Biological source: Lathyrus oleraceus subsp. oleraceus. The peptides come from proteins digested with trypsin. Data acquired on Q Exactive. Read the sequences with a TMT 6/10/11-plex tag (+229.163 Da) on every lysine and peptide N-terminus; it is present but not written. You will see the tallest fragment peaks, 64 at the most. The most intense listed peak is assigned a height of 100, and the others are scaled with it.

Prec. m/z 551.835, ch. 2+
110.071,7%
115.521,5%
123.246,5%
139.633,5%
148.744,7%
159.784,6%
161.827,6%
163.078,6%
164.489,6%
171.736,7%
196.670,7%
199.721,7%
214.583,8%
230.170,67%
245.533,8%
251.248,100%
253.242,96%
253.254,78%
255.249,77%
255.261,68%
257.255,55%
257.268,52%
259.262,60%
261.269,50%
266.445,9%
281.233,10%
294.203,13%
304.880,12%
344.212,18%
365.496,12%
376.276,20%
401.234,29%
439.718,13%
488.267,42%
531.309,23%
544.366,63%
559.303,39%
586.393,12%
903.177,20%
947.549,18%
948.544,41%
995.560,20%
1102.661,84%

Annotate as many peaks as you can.
376.276  y_1 +K
544.366  y_3 +PA
344.212  b_1 +N
401.234  b_2 +G
488.267  b_3 +S
559.303  b_4 +A
531.309  a_4
1102.661  parent
230.170  intact tag

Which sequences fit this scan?
1. NGSAPAK [95%]

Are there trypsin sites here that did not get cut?
None present.

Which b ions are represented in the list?
b1, b2, b3 and b4.

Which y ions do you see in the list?
y1 and y3.

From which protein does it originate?
RRM domain-containing protein (KIW84_074014, A0A9D4VQF2, Pisum sativum), residues 173 to 179 (shared; other genes: 1).